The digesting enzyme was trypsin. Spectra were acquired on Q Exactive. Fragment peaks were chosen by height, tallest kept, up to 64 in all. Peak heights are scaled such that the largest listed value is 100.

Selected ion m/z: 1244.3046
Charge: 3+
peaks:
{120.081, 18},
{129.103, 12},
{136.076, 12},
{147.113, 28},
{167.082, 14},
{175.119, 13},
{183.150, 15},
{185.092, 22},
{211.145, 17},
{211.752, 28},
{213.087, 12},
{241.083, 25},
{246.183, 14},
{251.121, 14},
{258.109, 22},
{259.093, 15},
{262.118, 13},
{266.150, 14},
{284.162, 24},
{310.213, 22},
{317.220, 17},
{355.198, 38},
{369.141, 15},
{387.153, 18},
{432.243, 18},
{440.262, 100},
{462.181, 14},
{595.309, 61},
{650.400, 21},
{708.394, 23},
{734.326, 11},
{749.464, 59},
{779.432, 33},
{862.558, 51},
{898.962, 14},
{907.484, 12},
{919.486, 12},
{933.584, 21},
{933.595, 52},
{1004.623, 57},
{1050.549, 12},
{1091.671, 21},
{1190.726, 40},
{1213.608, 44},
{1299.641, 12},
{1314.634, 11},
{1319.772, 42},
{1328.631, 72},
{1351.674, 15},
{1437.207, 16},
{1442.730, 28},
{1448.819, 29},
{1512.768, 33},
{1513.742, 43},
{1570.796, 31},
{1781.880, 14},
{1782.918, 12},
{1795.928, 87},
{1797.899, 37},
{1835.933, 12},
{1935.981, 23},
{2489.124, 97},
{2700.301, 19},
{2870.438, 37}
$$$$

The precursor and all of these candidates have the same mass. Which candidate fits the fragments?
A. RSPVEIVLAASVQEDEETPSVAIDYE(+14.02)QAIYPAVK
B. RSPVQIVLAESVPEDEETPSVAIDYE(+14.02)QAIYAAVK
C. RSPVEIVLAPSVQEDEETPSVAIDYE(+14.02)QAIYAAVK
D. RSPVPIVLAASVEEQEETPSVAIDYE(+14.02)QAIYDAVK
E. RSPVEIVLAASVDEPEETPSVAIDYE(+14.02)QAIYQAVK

The peptide is RSPVPIVLAASVEEQEETPSVAIDYE(+14.02)QAIYDAVK (D).

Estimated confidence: fairly high, 90%
Fragment ions:
129.103	y1-H2O
136.076	immonium Y
147.113	y1
167.082	int(SP-H2O)
183.150	int(PI-CO)
185.092	int(SP)
211.145	int(PI)
241.083	int(EE-H2O)
246.183	y2
258.109	int(EQ)
259.093	int(EE)
266.150	int(SPV-H2O)
284.162	int(SPV)
310.213	int(VPI)
317.220	y3
355.198	int(PSVA)
369.141	int(EEQ-H2O)
387.153	int(EEQ)
432.243	y4
440.262	b4
595.309	y5
650.400	b6
708.394	y6
749.464	b7
779.432	y7
862.558	b8
907.484	y8
933.584	b9
1004.623	b10
1050.549	y9
1091.671	b11
1190.726	b12
1213.608	y10
1319.772	b13
1328.631	y11
1448.819	b14
1512.768	y13
1795.928	y16
1935.981	b18